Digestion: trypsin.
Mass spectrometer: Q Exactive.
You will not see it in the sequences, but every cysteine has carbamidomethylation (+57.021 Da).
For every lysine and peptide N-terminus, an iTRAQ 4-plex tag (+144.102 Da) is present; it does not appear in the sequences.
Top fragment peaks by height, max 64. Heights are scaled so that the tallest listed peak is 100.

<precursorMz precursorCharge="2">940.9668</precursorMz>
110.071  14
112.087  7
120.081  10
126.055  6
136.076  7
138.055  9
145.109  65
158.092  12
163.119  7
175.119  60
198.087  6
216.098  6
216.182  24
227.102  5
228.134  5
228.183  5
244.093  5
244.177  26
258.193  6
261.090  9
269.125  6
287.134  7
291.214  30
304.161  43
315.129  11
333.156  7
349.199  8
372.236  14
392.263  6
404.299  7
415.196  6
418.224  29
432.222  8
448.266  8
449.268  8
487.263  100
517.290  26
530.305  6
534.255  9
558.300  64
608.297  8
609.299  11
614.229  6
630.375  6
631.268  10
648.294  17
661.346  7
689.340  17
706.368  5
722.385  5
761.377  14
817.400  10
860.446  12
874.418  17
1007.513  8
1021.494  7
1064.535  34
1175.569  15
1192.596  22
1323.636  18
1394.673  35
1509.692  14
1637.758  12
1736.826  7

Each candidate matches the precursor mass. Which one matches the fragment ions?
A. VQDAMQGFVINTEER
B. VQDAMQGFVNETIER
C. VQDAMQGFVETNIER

Select A (VQDAMQGFVINTEER). b and y ion matches: 21 for A, 19 for B and 19 for C.

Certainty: 99%
Matched peaks: imm R-NH3 (112.087) | imm F (120.081) | intact tag (145.109) | y1-NH3 (158.092) | y1 (175.119) | internal-NT-H2O (198.087) | internal-NT (216.098) | a1 (216.182) | internal-IN (228.134) | internal-QD (244.093) | b1 (244.177) | y2-NH3 (287.134) | y2 (304.161) | internal-QDA (315.129) | internal-QGF (333.156) | b2 (372.236) | y3-H2O (415.196) | internal-QGFV (432.222) | b3 (487.263) | a4 (530.305) | y4 (534.255) | b4 (558.300) | y5-NH3 (631.268) | y5 (648.294) | a5 (661.346) | b5 (689.340) | y6 (761.377) | b6 (817.400) | y7 (860.446) | b7 (874.418) | y8 (1007.513) | b8 (1021.494) | y9 (1064.535) | y10-NH3 (1175.569) | y10 (1192.596) | y11 (1323.636) | y12 (1394.673) | y13 (1509.692) | y14 (1637.758)